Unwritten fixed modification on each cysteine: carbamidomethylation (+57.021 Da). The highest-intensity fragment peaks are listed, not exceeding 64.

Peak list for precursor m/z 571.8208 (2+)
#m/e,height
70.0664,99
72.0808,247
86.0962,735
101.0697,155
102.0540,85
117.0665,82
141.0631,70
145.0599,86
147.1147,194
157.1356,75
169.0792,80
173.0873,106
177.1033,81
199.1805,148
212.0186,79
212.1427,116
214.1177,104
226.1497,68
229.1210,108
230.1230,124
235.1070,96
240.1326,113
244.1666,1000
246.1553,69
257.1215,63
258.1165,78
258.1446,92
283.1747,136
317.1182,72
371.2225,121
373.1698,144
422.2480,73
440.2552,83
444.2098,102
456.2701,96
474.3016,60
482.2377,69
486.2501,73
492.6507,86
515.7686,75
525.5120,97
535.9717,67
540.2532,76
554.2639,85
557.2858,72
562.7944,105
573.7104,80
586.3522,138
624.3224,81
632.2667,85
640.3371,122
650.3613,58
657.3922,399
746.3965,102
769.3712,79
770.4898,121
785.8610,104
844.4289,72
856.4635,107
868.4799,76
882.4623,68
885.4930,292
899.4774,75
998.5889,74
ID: GSIDIAQTIPK (very high, 99%)
Theoretical neutral mass: 1141.6343 Da
Error: -6.3 ppm
Intensity explained: 51%
Cleavages seen: 7 of 10
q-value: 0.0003
Neutral mass: 1141.627 Da
Matched peaks: {"P immonium": 70.07, "L/I immonium": 86.10, "Q immonium": 101.07, "a(2)": 117.07, "b(2)": 145.06, "y(1)": 147.11, "b(3)-H2O": 240.13, "y(2)": 244.17, "b(3)": 258.14, "b(4)": 373.17, "b(5)": 486.25, "b(6)": 557.29, "y(5)": 586.35, "y(6)": 657.39, "b(8)-NH3": 769.37, "y(7)": 770.49, "y(8)-NH3": 868.48, "b(9)-NH3": 882.46, "y(8)": 885.49, "b(9)": 899.48, "y(9)": 998.59}

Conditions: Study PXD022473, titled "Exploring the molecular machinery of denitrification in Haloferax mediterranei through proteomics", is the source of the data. The biological material was derived from Haloferax mediterranei ATCC 33500. Recorded for this sample: strain: R-4 (ATCC 33500); material: membrane fraction (detergent micelles); genotype: wild type; treatment: anaerobic with 50 mM nitrate (denitrifying); time: 6 days anaerobic incubation; medium: 20% salt water with 0.5% yeast extract; extract: Triton X-100 solubilised membrane proteins; method: reversed-phase peptide LC, positive ESI QTOF, Auto MS/MS. enzyme=trypsin. Ion dissociation was performed by CID.